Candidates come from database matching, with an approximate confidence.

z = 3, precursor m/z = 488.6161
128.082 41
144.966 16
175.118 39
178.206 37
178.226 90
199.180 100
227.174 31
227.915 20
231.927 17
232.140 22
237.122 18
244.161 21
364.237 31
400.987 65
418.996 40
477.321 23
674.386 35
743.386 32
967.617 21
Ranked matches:
1. LLHIIIDDNK(+114.04)R, fairly high
Elemental formula: C64H110N20O19; Calculated monoisotopic mass: 1462.8256 Da; Intensity explained: 32%; From protein: Condensin complex subunit 3 (NCAPG, Q9BPX3); Residues: 448-458; Organism: Homo sapiens; Precursor neutral mass: 1462.826 Da; Order not fixed by the main ion series: I5-K10
Peak labels:
175.12: y1
199.18: a2
227.17: b2
364.24: b3
477.32: b4

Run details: The sample is from Homo sapiens. Sample details: strain: HEK293T; material: cells; extract: K-ε-GG ubiquitin remnant peptide enrichment. Peptides were produced with trypsin as the protease. Fragmentation was carried out by HCD, with Orbitrap Fusion Lumos as the instrument.